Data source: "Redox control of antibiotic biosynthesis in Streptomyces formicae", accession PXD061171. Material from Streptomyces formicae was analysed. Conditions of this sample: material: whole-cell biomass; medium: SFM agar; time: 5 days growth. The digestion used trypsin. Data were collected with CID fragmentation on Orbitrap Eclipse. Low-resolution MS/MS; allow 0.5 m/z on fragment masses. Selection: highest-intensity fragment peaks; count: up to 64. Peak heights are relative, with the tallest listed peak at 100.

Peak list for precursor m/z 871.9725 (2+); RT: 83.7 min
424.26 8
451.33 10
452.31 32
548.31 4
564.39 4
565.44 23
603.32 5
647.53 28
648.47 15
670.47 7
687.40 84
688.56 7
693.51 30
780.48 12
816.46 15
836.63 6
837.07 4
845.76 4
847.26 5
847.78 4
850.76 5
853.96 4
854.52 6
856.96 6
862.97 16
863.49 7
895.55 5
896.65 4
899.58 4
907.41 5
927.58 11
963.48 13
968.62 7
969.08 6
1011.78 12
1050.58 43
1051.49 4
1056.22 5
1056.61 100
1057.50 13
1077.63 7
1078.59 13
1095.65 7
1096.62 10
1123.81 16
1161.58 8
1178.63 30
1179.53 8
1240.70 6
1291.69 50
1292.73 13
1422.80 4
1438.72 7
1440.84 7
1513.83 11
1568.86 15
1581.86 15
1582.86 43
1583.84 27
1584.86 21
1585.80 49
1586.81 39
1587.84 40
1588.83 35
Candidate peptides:
1) [+304.2071]-FLQSFEPSSIQR, 99%
Modified residues: a TMTpro tag on the N-terminus
Molecular formula: C73[13C]7H124N18[15N]2O23
Theoretical neutral mass: 1741.9324 Da
Precursor mass error: -1.1 ppm
Matched intensity: 53%
Protein: glycerophosphodiester phosphodiesterase (KY5_1352c, A0A291Q3N0)
Measured neutral mass: 1741.930 Da
Residues the ladder does not order: P7-S8, S9-I10
Identified fragments:
ion	m/z
a1+	424.26
b1+	452.31
b2+	565.44
y6-NH3+	670.47
y6+	687.40
y6+ 13C	688.56
b3+	693.51
b4+	780.48
y7+	816.46
parent-H2O++	862.97
a5+	899.58
b5+	927.58
y8+	963.48
y9+	1050.58
y9+ 13C	1051.49
b6+	1056.61
b6+ 13C	1057.50
y10-NH3+	1161.58
y10+	1178.63
y10+ 13C	1179.53
b8+	1240.70
y11+	1291.69
y11+ 13C	1292.73
b10-H2O+	1422.80
b10+	1440.84
b11+	1568.86